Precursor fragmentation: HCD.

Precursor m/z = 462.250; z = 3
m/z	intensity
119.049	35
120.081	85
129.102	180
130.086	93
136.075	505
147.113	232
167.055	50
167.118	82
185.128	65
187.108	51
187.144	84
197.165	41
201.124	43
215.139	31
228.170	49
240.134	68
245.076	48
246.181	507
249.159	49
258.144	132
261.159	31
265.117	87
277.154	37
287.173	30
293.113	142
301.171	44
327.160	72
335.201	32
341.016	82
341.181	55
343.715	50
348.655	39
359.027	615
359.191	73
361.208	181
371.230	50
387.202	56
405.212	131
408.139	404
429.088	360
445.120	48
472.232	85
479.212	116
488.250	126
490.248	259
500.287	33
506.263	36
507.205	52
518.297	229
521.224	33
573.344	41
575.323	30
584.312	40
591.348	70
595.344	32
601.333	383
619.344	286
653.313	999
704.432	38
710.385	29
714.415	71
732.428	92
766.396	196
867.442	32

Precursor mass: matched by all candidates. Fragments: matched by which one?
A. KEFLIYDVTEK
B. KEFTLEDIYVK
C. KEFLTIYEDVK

Final answer: C, KEFLTIYEDVK. Totals of matched b and y ions: 5 for A, 7 for B and 13 for C.

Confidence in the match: high, 99%
Labelled peaks: 147.113 -> y1, 246.181 -> y2, 361.208 -> y3, 490.248 -> y4, 653.313 -> y5, 327.160 -> y5^2, 766.396 -> y6, 867.442 -> y7, 258.144 -> b2, 405.212 -> b3, 518.297 -> b4, 619.344 -> b5, 732.428 -> b6, 129.102 -> y1-18, 130.086 -> y1-17, 228.170 -> y2-18, 240.134 -> b2-18, 387.202 -> b3-18, 500.287 -> b4-18, 601.333 -> b5-18, 301.171 -> b5-18^2, 714.415 -> b6-18, 591.348 -> a5, 704.432 -> a6, 187.144 -> LT-28 internal, 215.139 -> LT internal, 245.076 -> ED internal, 249.159 -> IY-28 internal, 261.159 -> FL internal, 265.117 -> YE-28 internal, 277.154 -> IY internal, 293.113 -> YE internal, 408.139 -> YED internal, 507.205 -> YEDV internal, 521.224 -> IYED internal, 120.081 -> imm F, 136.075 -> imm Y